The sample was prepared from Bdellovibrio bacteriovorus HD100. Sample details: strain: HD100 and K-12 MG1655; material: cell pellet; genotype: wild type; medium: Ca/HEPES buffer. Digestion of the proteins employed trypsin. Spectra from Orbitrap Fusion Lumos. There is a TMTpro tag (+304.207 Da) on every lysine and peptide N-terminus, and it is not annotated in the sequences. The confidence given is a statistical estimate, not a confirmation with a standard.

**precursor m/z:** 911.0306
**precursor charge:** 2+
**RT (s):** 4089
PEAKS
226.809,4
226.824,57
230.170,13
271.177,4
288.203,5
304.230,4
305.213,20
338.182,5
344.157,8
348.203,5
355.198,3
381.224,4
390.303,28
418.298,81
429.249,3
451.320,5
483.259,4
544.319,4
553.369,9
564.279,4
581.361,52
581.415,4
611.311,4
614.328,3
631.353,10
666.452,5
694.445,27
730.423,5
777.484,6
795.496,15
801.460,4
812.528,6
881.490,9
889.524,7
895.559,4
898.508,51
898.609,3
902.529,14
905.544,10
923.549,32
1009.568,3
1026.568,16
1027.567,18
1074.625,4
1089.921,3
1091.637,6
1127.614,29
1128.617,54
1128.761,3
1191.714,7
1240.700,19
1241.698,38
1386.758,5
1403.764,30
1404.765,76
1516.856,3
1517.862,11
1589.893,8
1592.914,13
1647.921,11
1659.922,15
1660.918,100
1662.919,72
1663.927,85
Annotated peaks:
288.20,y2 +IR
544.32,y4 +QQ
631.35,y5 +S
730.42,y6 +V
801.46,y7 +A
898.51,y8 +P
1026.57,y9 +Q
1127.61,y10 +T
1240.70,y11 +L
1403.76,y12 +Y
418.30,b1 +L
581.36,b2 +Y
694.45,b3 +L
795.50,b4 +T
923.55,b5 +Q
1091.64,b7 +PA
271.18,y2-NH3
614.33,y5-NH3
881.49,y8-NH3
777.48,b4-H2O
905.54,b5-H2O
1074.63,b7-NH3
390.30,a1
553.37,a2
666.45,a3
895.56,a5
344.16,int. SQQ
355.20,int. PAVS
483.26,int. PAVSQ
611.31,int. PAVSQQ
305.21,tag ion
1027.57,y9 13C
ID: LYLTQPAVSQQIR
Confidence in the match: 99%
Matched intensity: 45%
Cleavages seen: 10 of 12
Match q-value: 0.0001
Neutral mass: 1820.047 Da